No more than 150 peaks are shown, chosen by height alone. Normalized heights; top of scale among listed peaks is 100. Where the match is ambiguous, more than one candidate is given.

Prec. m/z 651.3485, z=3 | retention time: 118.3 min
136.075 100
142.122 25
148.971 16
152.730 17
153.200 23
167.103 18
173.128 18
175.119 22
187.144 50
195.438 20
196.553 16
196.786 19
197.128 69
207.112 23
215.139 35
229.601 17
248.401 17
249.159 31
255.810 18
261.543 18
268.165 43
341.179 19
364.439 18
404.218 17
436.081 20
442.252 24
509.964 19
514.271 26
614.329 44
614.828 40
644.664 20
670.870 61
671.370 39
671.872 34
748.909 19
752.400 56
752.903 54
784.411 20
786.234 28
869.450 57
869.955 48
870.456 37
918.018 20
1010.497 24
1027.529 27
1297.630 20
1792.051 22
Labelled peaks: [(175.119, "y1+"), (1027.529, "y8+"), (514.271, "y8++"), (614.329, "y10++"), (670.870, "y11++"), (752.400, "y12++"), (869.450, "y14++"), (215.139, "b2+"), (784.411, "y6-NH3+"), (197.128, "b2-H2O+"), (268.165, "b3-H2O+"), (187.144, "a2+"), (136.075, "Y immonium"), (614.828, "y10++ isotope"), (671.370, "y11++ isotope"), (671.872, "y11++ 2nd isotope"), (752.903, "y12++ isotope"), (869.955, "y14++ isotope"), (870.456, "y14++ 2nd isotope")]
Best hit: LTAYYLSLPEEMRIPR, probable, 90%
PTMs: none
Molecular formula: C89H142N22O25S
Monoisotopic mass: 1951.0237 Da
Cleavages seen: 6 of 15
From protein: Asparagine synthetase [glutamine-hydrolyzing] (ASNS, A0A671WEI7)
Species: Sparus aurata
Order taken from the database: L1-T2, A3-Y4, S7-L8, P9-P15

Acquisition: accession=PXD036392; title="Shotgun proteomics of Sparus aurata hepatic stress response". organism=Sparus aurata. Experimental condition: material: liver; trial: overcrowding; time: 54 days. The proteins underwent trypsin digestion. For these measurements the instrument was Q Exactive.